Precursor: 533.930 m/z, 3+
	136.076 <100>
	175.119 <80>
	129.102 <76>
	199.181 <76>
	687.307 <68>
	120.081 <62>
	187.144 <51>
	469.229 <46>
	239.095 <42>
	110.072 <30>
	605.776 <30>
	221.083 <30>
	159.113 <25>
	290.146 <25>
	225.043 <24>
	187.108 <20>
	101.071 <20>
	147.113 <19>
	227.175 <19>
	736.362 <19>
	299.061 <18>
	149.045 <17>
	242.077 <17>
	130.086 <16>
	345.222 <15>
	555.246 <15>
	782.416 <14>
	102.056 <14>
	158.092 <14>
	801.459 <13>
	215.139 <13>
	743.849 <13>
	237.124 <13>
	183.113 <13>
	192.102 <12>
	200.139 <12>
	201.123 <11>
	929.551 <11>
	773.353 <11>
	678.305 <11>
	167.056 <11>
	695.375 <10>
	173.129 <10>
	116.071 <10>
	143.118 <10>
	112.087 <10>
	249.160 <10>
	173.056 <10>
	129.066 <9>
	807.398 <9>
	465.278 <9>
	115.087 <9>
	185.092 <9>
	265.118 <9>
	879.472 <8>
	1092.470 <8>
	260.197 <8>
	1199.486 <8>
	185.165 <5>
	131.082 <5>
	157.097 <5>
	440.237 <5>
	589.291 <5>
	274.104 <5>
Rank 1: LLYTGDFSRQEDR
Est. probability: 99%
Modified residues: none
Protein's organism: Homo sapiens
Neutral mass: 1598.768 Da
Order not shown by the fragments: G5-D6, F7-E11
Peaks accounted for: 101.071 -> immonium Q, 102.056 -> immonium E, 112.087 -> immonium R-NH3, 120.081 -> immonium F, 136.076 -> immonium Y, 158.092 -> y1-NH3, 173.056 -> internal GD, 175.119 -> y1, 199.181 -> a2, 227.175 -> b2, 237.124 -> internal YT-CO, 265.118 -> internal YT, 274.104 -> internal TGD, 290.146 -> y2, 469.229 -> y7(2+), 555.246 -> y9(2+), 605.776 -> y10(2+), 678.305 -> y11-H2O(2+), 687.307 -> y11(2+), 743.849 -> y12(2+), 773.353 -> y6-NH3, 1092.470 -> y9-NH3

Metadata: Sample origin: Homo sapiens. The peptides come from proteins digested with trypsin. Ion dissociation was performed by HCD.